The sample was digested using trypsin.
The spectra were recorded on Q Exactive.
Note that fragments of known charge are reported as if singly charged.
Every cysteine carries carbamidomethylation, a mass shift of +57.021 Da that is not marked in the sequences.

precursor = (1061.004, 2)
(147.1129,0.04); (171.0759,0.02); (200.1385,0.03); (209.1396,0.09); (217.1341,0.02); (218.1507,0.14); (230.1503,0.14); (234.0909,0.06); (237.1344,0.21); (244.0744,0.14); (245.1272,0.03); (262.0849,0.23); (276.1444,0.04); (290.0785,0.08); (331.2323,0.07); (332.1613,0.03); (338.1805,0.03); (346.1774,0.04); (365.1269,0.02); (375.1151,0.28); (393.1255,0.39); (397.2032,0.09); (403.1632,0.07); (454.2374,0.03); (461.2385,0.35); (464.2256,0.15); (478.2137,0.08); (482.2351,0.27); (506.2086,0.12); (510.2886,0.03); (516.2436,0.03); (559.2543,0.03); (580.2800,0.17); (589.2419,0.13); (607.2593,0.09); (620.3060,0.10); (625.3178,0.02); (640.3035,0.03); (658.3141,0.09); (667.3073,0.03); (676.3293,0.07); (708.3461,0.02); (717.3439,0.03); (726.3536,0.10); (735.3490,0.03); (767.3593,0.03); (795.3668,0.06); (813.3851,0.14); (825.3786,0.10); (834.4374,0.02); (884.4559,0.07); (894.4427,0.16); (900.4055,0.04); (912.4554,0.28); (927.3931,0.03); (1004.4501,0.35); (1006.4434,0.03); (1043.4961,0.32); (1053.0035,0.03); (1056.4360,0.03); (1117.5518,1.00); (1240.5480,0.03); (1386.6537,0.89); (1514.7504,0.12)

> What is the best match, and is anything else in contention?
CTMLTKPGDPGETICEIAK
ID confidence: very high, 99%

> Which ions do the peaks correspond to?
y1	147.1129
y2-H2O	200.1385
y2	218.1507
internal TK	230.1503
a2	234.0909
b2-H2O	244.0744
b2	262.0849
internal CE	290.0785
y3	331.2323
internal TML	346.1774
a3	365.1269
b3-H2O	375.1151
b3	393.1255
internal ICE	403.1632
a4	478.2137
b4	506.2086
internal ICEI	516.2436
b5-H2O	589.2419
b5	607.2593
y5	620.3060
b6-H2O	717.3439
b6	735.3490
y7	834.4374
b9	1004.4501
y10	1117.5518
y13	1386.6537
y14	1514.7504

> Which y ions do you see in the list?
y1, y2, y3, y5, y7, y10, y13 and y14.

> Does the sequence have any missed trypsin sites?
There are none.

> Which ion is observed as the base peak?
The ion observed at m/z 1117.5518 is y10. It represents the last 10 residues (PGETICEIAK), charge 1+.

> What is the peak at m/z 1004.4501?
That's b9 at m/z 1004.4501, in other words the first 9 residues (CTMLTKPGD), charge 1+.